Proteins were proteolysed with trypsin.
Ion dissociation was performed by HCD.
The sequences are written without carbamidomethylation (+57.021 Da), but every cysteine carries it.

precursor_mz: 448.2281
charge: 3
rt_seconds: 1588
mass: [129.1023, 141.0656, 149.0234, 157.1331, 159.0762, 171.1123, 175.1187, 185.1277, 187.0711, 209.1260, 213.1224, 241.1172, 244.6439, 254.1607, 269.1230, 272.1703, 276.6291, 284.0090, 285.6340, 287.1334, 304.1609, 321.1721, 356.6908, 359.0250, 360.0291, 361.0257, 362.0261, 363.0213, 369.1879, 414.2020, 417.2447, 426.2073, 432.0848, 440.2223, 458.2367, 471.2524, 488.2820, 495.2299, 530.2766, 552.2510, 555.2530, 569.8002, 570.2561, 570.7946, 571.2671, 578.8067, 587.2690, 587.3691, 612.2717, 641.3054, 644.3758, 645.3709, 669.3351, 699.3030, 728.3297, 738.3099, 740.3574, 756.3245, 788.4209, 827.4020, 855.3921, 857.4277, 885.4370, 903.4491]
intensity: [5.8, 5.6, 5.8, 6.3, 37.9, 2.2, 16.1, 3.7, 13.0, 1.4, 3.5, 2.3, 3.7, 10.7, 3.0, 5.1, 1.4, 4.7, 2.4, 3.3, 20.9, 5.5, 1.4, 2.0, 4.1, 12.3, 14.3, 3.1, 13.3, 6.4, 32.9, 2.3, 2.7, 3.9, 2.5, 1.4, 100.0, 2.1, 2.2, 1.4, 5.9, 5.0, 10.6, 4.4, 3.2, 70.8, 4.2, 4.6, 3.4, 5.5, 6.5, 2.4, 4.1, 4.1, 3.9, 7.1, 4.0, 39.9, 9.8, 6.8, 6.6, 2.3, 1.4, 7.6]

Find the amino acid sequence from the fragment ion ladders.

Precursor (3+) at m/z 448.2281: neutral mass 1341.662 Da.

For the y series, read from the C-terminus and start from water plus a proton (19.018):
y1 175.1187: +156.1009 = R
y2 304.1609: +129.0422 = E
y3 417.2447: +113.0838 = L/I
y4 488.2820: +71.0373 = A
y? 644.3758: +156.0938 = maybe R, or G + V; order not shown
y? 788.4209: +144.0451 = maybe G + S; order not shown
y? 903.4491: +115.0282 = tentatively D
Going from the last y ion to the whole peptide (MH+): 439.22 = a gap (residues unknown)

The b ions, taken from the N-terminus, build up from a proton (1.007):
b? 187.0711: +186.0638 = maybe W, or A + D, or E + G; order not shown
b? 440.2223: +253.1512 = maybe P + R; order not shown
b? 555.2530: +115.0307 = tentatively D
b? 612.2717: +57.0187 = G
b? 699.3030: +87.0313 = S
b? 756.3245: +57.0215 = G
b? 855.3921: +99.0676 = V

That gives [186.0638][253.1512][115.0307]GSGVALER; these steps do not settle the rest. L is written for L/I.

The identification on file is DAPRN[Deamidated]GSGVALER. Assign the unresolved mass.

The gap of 186.0638 is DA, calculated 186.064.
The gap of 253.1512 is PR, calculated 253.154.
The gap of 115.0307 is N[Deamidated], calculated 115.027.
The peptide's calculated mass is 1341.664 Da.

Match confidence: 99%
Fragment annotation: internal AL-CO = 157.1331 | a2 = 159.0762 | internal VA = 171.1123 | y1 = 175.1187 | internal AL = 185.1277 | b2 = 187.0711 | y3(2+) = 209.1260 | y4(2+) = 244.6439 | internal PR = 254.1607 | b5-H2O(2+) = 269.1230 | y2-NH3 = 287.1334 | y2 = 304.1609 | internal PRN[Deamidated] = 369.1879 | y3 = 417.2447 | internal PRN[Deamidated]G = 426.2073 | b4 = 440.2223 | y4-NH3 = 471.2524 | y4 = 488.2820 | y10(2+) = 530.2766 | b5 = 555.2530 | y11-H2O(2+) = 569.8002 | y11(2+) = 578.8067 | b6 = 612.2717 | y6 = 644.3758 | b7 = 699.3030 | a8 = 728.3297 | b8-H2O = 738.3099 | b8 = 756.3245 | y8 = 788.4209 | a9 = 827.4020 | b9 = 855.3921 | y9-H2O = 885.4370 | y9 = 903.4491